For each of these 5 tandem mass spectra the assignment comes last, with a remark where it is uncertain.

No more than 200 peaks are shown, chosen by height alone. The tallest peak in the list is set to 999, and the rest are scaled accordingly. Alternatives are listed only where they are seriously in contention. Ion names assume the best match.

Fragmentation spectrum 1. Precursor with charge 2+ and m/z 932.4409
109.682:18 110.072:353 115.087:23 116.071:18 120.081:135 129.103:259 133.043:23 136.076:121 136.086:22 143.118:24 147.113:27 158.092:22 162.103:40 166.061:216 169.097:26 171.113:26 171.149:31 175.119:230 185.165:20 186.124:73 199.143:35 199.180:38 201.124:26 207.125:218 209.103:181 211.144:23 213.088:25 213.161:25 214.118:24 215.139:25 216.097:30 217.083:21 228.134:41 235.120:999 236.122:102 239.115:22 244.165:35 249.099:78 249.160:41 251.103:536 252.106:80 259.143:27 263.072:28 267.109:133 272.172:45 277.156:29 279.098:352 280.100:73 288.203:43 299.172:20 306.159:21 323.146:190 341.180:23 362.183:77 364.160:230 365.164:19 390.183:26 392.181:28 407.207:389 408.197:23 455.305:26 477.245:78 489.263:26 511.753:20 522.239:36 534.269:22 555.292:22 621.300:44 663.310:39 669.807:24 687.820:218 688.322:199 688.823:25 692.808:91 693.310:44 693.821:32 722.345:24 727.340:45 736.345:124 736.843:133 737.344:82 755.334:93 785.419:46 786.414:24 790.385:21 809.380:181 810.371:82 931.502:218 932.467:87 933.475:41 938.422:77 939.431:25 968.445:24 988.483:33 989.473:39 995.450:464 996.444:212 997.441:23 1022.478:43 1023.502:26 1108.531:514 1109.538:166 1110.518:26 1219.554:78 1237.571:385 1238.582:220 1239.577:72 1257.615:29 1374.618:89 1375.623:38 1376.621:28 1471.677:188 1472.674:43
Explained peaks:
175.119 y1 +R
306.159 y2 +M
407.207 y3 +T
522.239 y4 +D
621.300 y5 +V
722.345 y6 +T
809.380 y7 +S
938.422 y8 +E
995.450 y9 +G
1108.531 y10 +L
1237.571 y11 +E
1374.618 y12 +H
687.820 y12^2+
1471.677 y13 +P
736.345 y13^2+
279.098 b2 +DY
392.181 b3 +L
755.334 b6 +PHE
158.092 y1-NH3
390.183 y3-NH3
1219.554 y11-H2O
727.340 y13-H2O^2+
251.103 a2
143.118 int(LG-CO)
171.113 int(LG)
201.124 int(TV)
207.125 int(PH-CO)
211.144 int(LP)
217.083 int(ES)
235.120 int(PH)
239.115 int(HE-CO)
249.099 int(HE-H2O)
249.160 int(YL-CO)
267.109 int(HE)
277.156 int(YL)
364.160 int(PHE)
477.245 int(LPHE)
534.269 int(PHELG)
663.310 int(PHELGE)
110.072 Imm-H
136.076 Imm-Y
236.122 int(PH) isotope
252.106 a2 isotope
280.100 b2 isotope
365.164 int(PHE) isotope
688.322 y12^2+ isotope
688.823 y12^2+ 2nd isotope
736.843 y13^2+ isotope
737.344 y13^2+ 2nd isotope
939.431 y8 isotope
1109.538 y10 isotope
1238.582 y11 isotope
1239.577 y11 2nd isotope
1375.623 y12 isotope
1376.621 y12 2nd isotope
1472.674 y13 isotope
Shortlist:
- DYLPHELGESTVDTMR at M+1	99%
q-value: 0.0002; Neutral mass: 1862.867 Da (M+1 peak)

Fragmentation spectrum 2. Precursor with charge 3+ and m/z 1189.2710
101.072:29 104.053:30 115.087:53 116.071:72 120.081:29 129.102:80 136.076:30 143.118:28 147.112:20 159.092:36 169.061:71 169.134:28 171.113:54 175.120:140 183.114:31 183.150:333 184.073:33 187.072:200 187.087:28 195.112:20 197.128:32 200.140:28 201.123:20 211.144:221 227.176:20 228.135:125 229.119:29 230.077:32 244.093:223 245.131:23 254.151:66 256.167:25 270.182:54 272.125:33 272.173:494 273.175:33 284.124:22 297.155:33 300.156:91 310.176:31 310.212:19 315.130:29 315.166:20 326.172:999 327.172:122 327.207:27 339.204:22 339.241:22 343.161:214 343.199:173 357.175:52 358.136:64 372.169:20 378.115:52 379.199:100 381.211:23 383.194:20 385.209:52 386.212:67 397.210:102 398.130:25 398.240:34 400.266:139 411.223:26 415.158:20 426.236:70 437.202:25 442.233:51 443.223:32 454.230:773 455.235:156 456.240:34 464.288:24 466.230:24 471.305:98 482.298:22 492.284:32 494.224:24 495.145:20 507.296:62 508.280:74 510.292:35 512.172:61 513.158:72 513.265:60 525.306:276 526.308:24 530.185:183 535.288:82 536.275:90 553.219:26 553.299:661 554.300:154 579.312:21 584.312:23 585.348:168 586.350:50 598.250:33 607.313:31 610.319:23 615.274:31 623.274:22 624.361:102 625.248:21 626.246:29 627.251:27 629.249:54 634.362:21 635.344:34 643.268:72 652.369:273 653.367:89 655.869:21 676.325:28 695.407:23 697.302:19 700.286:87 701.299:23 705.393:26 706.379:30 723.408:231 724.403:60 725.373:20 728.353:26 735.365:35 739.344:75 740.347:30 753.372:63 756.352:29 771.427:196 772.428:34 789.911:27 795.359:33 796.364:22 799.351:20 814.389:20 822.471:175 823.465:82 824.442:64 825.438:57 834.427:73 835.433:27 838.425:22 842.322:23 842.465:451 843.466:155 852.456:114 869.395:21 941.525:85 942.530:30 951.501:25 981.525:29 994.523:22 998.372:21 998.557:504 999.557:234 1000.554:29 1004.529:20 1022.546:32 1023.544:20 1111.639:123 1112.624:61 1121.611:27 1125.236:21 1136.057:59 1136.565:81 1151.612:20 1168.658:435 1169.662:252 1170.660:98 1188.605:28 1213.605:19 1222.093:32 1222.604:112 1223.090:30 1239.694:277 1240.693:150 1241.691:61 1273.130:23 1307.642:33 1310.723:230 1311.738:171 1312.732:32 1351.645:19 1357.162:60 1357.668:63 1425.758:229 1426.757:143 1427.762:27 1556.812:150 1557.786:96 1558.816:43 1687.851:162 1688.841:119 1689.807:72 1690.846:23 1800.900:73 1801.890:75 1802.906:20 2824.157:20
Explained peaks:
175.120 y1 +R
272.173 y2 +P
400.266 y3 +K
471.305 y4 +A
585.348 y5 +N
771.427 y6 +W
386.212 y6^2+
842.465 y7 +A
941.525 y8 +V
998.557 y9 +G
1111.639 y10 +L
1168.658 y11 +G
1239.694 y12 +A
1310.723 y13 +A
655.869 y13^2+
1425.758 y14 +D
1556.812 y15 +M
1687.851 y16 +M
1800.900 y17 +L
1222.604 y24^2+
1307.642 y26^2+ +AV
1357.162 y27^2+ +V
187.072 b2 +EG
300.156 b3 +I
397.210 b4 +P
510.292 b5 +L
753.372 b7 +DQ
852.456 b8 +V
951.501 b9 +V
1022.546 b10 +A
1121.611 b11 +V
981.525 y9-NH3
1151.612 y11-NH3
1213.605 y24-H2O^2+
169.061 b2-H2O
379.199 b4-H2O
492.284 b5-H2O
607.313 b6-H2O
735.365 b7-H2O
834.427 b8-H2O
1004.529 b10-H2O
482.298 a5
143.118 int(GI-CO)
171.113 int(GI)
183.150 int(IP-CO)
200.140 int(AK)
201.123 int(LD-CO)
211.144 int(IP)
227.176 int(LL)
228.135 int(QV)
229.119 int(LD)
230.077 int(GDG)
244.093 int(DQ)
245.131 int(LM)
270.182 int(VVA)
272.125 int(VGD)
315.130 int(DAAG)
326.172 int(PLD)
343.161 int(DQV)
357.175 int(LDQ)
372.169 int(AWN)
378.115 int(MMD)
398.240 int(QVVA)
442.233 int(DQVV)
454.230 int(PLDQ)
553.299 int(PLDQV)
652.369 int(PLDQVV)
101.072 Imm-Q
104.053 Imm-M
159.092 Imm-W
273.175 y2 isotope
327.172 int(PLD) isotope
455.235 int(PLDQ) isotope
456.240 int(PLDQ) 2nd isotope
554.300 int(PLDQV) isotope
586.350 y5 isotope
653.367 int(PLDQVV) isotope
772.428 y6 isotope
835.433 b8-H2O isotope
843.466 y7 isotope
942.530 y8 isotope
999.557 y9 isotope
1000.554 y9 2nd isotope
1023.544 b10 isotope
1169.662 y11 isotope
1170.660 y11 2nd isotope
1240.693 y12 isotope
1241.691 y12 2nd isotope
1357.668 y27^2+ isotope
1426.757 y14 isotope
1427.762 y14 2nd isotope
1688.841 y16 isotope
1801.890 y17 isotope
1802.906 y17 2nd isotope
Shortlist:
- EGIPLDQVVAVGDGAN(+0.98)DLLMMDAAGLGVAWNAKPR at M+1	50%
- EGIPLDQVVAVGDGANDLLMMDAAGLGVAWNAKPR at M+2	35%
The 1 Da shift has two readings: isotope or deamidation.
Neutral mass: 3564.791 Da (M+1 peak)

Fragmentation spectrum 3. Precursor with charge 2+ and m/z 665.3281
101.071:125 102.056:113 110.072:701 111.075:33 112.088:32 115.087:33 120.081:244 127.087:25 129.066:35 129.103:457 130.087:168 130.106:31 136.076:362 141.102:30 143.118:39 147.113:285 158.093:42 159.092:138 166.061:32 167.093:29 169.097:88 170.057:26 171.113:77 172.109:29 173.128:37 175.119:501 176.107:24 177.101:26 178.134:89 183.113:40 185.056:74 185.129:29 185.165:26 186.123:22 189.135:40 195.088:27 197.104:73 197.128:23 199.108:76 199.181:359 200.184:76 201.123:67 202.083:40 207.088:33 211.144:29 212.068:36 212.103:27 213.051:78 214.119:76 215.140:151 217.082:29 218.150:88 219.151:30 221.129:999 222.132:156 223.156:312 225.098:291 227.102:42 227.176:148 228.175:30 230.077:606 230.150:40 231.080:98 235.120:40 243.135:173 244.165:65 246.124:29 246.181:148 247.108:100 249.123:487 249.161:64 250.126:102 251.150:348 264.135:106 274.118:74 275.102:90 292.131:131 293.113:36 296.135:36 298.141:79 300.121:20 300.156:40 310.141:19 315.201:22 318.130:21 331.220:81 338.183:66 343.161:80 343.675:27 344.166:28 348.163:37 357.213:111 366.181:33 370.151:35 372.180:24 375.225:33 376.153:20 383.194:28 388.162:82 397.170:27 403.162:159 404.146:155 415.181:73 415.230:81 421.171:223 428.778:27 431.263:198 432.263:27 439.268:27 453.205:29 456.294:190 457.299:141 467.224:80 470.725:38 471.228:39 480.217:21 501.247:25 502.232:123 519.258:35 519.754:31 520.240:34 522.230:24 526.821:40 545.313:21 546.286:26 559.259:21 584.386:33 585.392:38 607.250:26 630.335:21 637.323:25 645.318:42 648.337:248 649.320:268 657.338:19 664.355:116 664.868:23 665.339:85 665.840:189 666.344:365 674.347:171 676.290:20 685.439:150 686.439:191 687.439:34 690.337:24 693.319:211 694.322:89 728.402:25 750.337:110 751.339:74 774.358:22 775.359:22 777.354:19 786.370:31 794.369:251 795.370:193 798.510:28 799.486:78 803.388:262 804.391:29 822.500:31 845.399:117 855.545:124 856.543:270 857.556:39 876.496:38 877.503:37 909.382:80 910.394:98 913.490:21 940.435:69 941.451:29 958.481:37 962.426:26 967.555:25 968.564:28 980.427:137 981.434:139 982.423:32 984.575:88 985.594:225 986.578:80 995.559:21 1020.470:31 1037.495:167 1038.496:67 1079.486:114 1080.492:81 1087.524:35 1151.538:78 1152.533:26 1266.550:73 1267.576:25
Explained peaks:
175.119 y1 +R
415.230 y3 +PE(+14.02)
645.318 y5 +TE
774.358 y6 +E
845.399 y7 +A
958.481 y8 +L
1087.524 y9 +E
243.135 b2 +LE
372.180 b3 +E
158.093 y1-NH3
941.451 y8-NH3
471.228 y8-NH3^2+
215.140 a2
102.056 Imm-E
112.088 Imm-R-NH3
775.359 y6 isotope
Shortlist:
- LEELAETEPE(+14.02)R	35%
Neutral mass: 1328.642 Da

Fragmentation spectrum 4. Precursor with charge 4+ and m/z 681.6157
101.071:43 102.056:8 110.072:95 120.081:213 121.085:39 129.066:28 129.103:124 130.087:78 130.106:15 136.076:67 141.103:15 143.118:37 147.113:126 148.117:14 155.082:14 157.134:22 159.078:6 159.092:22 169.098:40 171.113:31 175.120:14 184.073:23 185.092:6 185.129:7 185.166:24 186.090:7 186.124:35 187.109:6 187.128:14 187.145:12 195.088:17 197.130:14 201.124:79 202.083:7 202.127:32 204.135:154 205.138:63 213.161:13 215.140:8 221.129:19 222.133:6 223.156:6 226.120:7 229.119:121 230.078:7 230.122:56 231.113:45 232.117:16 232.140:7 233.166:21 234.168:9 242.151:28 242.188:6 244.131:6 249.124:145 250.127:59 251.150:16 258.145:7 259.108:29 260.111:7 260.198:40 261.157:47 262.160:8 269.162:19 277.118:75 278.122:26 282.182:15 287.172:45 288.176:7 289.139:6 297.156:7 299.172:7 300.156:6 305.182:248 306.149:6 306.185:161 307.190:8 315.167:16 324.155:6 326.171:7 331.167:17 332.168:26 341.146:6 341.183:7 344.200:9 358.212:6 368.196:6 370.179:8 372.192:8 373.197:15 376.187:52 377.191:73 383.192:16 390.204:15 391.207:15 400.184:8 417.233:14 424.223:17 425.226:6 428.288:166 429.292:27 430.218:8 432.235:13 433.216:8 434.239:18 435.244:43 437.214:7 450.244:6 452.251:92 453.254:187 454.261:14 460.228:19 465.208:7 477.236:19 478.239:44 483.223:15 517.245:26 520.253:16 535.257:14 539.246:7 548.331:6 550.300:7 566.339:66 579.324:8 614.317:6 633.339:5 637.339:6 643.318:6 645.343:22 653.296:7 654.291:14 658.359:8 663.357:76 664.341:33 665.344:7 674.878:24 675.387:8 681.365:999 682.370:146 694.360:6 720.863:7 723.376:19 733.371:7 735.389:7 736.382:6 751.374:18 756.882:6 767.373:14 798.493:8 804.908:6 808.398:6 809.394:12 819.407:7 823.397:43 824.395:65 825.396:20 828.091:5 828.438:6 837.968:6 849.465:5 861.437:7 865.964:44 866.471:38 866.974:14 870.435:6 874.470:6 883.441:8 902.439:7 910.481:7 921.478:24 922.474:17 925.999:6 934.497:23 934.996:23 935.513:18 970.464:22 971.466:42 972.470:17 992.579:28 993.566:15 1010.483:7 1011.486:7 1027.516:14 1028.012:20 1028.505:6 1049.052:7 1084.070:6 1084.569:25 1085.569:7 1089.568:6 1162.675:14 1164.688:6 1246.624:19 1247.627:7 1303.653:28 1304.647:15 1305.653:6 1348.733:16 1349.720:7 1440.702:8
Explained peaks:
147.113 y1 +K
260.198 y2 +L
428.288 y4 +PA
798.493 y7 +VRD
992.579 y9 +GH
1162.675 y11 +GL
1348.733 y12 +W
674.878 y12^2+
865.964 y16^2+
934.497 y17^2+ +H
1084.070 y20^2+ +ADL
129.066 b2 +GA
242.151 b3 +I
299.172 b4 +G
809.394 b17^2+
129.103 y1-H2O
130.087 y1-NH3
242.188 y2-H2O
723.376 y13-H2O^2+
925.999 y17-NH3^2+
368.196 b5-H2O
101.071 a2
681.365 precursor^4+
184.073 int(GSG-H2O)
202.083 int(GSG)
258.145 int(IGS)
282.182 int(PAL)
300.156 int(IAD)
315.167 int(IGSG)
326.171 int(PLD)
383.192 int(GPLD)
437.214 int(ADLH)
110.072 Imm-H
159.092 Imm-W
130.106 y1-H2O isotope
148.117 y1 isotope
429.292 y4 isotope
866.471 y16^2+ isotope
866.974 y16^2+ 2nd isotope
934.996 y17^2+ isotope
1084.569 y20^2+ isotope
Shortlist:
- GAIGSGIADLHGPLDWGLGHVRDPALK at M+1	90%
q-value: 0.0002; Neutral mass: 2722.434 Da (M+1 peak)

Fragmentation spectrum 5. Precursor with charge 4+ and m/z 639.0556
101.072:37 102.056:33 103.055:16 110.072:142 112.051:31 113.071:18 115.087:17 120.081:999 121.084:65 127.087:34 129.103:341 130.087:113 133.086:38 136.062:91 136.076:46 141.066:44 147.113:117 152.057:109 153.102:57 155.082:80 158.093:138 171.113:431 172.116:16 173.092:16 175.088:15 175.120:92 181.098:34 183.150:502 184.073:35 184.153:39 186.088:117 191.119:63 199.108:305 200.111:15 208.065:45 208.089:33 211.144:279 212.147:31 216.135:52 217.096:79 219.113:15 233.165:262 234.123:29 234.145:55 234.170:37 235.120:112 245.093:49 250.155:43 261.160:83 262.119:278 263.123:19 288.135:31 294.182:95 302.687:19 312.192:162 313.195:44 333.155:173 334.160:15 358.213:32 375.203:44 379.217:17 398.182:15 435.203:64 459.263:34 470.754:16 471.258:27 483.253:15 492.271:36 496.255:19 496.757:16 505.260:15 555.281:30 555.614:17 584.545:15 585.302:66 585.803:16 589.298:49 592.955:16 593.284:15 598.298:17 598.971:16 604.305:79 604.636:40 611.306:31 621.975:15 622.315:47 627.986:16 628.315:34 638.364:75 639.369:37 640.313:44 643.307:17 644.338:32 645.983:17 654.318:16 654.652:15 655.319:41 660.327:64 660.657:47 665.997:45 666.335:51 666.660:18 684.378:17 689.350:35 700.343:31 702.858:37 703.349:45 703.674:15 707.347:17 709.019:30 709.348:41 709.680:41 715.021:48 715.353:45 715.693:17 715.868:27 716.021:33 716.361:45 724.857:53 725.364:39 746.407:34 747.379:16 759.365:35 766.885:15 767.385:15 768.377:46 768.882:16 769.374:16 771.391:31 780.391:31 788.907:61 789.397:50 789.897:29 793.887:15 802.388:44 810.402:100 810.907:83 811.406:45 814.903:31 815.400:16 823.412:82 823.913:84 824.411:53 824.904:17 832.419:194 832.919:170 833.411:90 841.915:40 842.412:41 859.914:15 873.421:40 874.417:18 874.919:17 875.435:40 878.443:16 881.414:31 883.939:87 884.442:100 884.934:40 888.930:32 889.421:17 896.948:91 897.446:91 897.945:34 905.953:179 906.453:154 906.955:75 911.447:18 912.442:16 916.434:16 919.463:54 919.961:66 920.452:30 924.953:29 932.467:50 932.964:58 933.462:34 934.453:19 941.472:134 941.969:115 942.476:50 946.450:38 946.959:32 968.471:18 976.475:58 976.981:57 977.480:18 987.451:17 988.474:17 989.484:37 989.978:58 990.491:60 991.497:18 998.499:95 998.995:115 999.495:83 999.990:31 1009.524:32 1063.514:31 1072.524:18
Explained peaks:
147.113 y1 +K
234.145 y2 +S
746.407 y7
470.754 y9^2+ +GH
881.414 y16^2+
199.108 b2 +TP
312.192 b3 +L
459.263 b4 +F
644.338 b6 +NA
878.443 b8 +FS
129.103 y1-H2O
130.087 y1-NH3
216.135 y2-H2O
1009.524 y10-H3PO4
505.260 y10-H3PO4^2+
611.306 y12-H3PO4^2+
689.350 y13-H3PO4^2+
788.907 y15-H3PO4^2+
832.419 y16-H3PO4^2+
905.953 y17-H3PO4^2+
941.472 y18-H3PO4^2+
998.499 y19-H3PO4^2+
181.098 b2-H2O
294.182 b3-H2O
988.474 b9-H2O
989.484 b9-NH3
171.113 a2
333.155 int(FNA)
358.213 int(PLF)
375.203 int(LFN)
101.072 Imm-Q
110.072 Imm-H
120.081 Imm-F
121.084 Imm-F isotope
172.116 a2 isotope
200.111 b2 isotope
313.195 b3 isotope
334.160 int(FNA) isotope
471.258 y9^2+ isotope
832.919 y16-H3PO4^2+ isotope
906.453 y17-H3PO4^2+ isotope
906.955 y17-H3PO4^2+ 2nd isotope
941.969 y18-H3PO4^2+ isotope
942.476 y18-H3PO4^2+ 2nd isotope
990.491 b9-NH3 isotope
991.497 b9-NH3 2nd isotope
998.995 y19-H3PO4^2+ isotope
999.495 y19-H3PO4^2+ 2nd isotope
999.990 y19-H3PO4^2+ 3rd isotope
Shortlist:
- TPLFNAFSQARPDS(+79.97)GHGRPTTSK at M+1	85%
- TPLFNAFSQARPDSGHGRPT(+79.97)TSK at M+1	5%
- TPLFNAFSQARPDSGHGRPTT(+79.97)SK at M+1	5%
Localization is not certain.
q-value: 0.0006; Neutral mass: 2552.193 Da (M+1 peak)

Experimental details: Sample from Neurospora crassa. Digestion protease: trypsin. The experiment used Q Exactive as its mass spectrometer.